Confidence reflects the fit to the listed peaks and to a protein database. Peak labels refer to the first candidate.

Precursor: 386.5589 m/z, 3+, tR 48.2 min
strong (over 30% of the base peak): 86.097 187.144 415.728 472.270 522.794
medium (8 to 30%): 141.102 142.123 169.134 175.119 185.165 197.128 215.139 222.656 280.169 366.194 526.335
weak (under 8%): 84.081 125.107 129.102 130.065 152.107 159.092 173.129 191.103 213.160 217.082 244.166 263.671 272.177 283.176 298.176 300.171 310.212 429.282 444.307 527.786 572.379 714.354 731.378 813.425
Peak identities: 175.119 [y1 +R] | 444.307 [y3 +LR] | 222.656 [y3++] | 280.169 [y4++ +D] | 731.378 [y6 +GD] | 366.194 [y6++] | 415.728 [y7++ +V] | 472.270 [y8++ +L] | 522.794 [y9++ +T] | 215.139 [b2 +LT] | 813.425 [y7-NH3] | 197.128 [b2-H2O] | 310.212 [b3-H2O] | 187.144 [a2] | 185.165 [internal LV-CO] | 213.160 [internal LV] | 86.097 [L/I immonium]
Shortlist:
* LTLVGDDLRR - 99%
Modified residues: none | Monoisotopic mass: 1156.6564 Da | Precursor mass error: -1.3 ppm | Intensity explained: 72% | Bonds covered: 7 of 9 | Order not fixed by the main ion series: G5-D6, L8-R9

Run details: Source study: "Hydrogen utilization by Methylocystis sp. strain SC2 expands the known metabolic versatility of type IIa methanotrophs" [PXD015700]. Taxon: Methylocystis hydrogenophila. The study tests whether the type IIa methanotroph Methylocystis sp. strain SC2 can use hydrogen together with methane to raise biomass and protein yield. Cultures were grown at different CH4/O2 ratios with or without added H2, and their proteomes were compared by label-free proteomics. Conditions of this sample: strain: SC2; material: cells. Protease: trypsin. The experiment used Q Exactive as its mass spectrometer.